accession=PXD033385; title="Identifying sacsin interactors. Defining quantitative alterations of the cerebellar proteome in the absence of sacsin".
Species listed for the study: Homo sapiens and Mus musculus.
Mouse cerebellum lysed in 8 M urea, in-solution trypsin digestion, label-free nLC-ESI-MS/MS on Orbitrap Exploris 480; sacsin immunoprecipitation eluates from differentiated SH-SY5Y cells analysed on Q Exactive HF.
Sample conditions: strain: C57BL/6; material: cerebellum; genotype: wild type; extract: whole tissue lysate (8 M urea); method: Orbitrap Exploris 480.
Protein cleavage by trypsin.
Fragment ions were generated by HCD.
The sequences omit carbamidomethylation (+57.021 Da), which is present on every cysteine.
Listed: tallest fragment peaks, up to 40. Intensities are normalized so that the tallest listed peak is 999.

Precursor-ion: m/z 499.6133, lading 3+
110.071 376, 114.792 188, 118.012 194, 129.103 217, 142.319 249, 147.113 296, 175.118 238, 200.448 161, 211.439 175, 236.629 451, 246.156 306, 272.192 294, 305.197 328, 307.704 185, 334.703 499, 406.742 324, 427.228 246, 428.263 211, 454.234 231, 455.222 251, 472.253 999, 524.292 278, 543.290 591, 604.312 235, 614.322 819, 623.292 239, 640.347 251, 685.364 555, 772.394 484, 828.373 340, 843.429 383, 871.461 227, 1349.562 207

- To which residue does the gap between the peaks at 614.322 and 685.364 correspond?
  The gap comes to 71.042. The residue that fits is alanine (A), residue mass 71.037.

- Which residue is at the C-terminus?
  Arginine (R)

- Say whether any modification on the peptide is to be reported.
  No, there is none to report.

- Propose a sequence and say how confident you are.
  KRAGLQASAAAPEAR (confidence 99%)

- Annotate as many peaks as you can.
  175.118 = y1 | 236.629 = y4^2+ | 246.156 = y2 | 406.742 = b8^2+ | 454.234 = y4-H2O | 455.222 = y4-NH3 | 472.253 = y4 | 543.290 = y5 | 614.322 = y6 | 685.364 = y7 | 772.394 = y8 | 843.429 = y9